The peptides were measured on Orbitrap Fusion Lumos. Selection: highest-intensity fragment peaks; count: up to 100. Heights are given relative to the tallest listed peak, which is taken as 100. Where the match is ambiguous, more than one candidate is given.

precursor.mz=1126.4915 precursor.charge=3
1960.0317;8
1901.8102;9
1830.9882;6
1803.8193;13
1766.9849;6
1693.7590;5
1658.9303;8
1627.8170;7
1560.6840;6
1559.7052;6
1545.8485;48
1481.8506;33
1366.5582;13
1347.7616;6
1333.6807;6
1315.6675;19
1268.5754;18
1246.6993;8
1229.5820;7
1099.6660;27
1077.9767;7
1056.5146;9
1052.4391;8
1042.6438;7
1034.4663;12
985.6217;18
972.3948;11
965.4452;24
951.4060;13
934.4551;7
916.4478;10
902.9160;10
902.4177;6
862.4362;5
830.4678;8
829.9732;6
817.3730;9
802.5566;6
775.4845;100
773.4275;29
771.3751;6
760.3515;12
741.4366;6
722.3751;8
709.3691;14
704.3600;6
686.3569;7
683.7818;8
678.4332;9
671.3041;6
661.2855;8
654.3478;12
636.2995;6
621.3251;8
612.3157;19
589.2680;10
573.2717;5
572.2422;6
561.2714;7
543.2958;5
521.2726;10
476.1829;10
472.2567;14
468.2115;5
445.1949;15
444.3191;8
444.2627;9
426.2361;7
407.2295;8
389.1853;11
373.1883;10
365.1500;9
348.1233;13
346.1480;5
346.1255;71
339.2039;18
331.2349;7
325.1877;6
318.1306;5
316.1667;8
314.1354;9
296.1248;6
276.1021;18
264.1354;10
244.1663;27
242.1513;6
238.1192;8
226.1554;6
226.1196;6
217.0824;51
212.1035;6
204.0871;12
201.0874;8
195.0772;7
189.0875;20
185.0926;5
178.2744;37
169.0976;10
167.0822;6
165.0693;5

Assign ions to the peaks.
244.1663 y2
407.2295 y3
521.2726 y4
636.2995 y5
965.4452 y8
1366.5582 y11
683.7818 y11++
1901.8102 y16
951.4060 y16++
1052.4391 y18++
201.0874 b2
348.1233 b3
476.1829 b4
589.2680 b5
226.1554 y2-H2O
1034.4663 y9-H3PO4
1268.5754 y11-H3PO4
1559.7052 y14-H3PO4
1803.8193 y16-H3PO4
902.4177 y16-H3PO4++
572.2422 b5-NH3
561.2714 a5
902.9160 y16-H3PO4++ isotope
1560.6840 y14-H3PO4 isotope

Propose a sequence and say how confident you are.
AEM(ox)QLM(ox)SPLQISDPFGSFPHS(ph)PTMDNYPK, very high, 98%

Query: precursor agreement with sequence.
Compared with the calculated m/z (1126.4903), the error amounts to +1.0 ppm.

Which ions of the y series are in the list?
y2, y3, y4, y5, y8, y11, y16 and y18.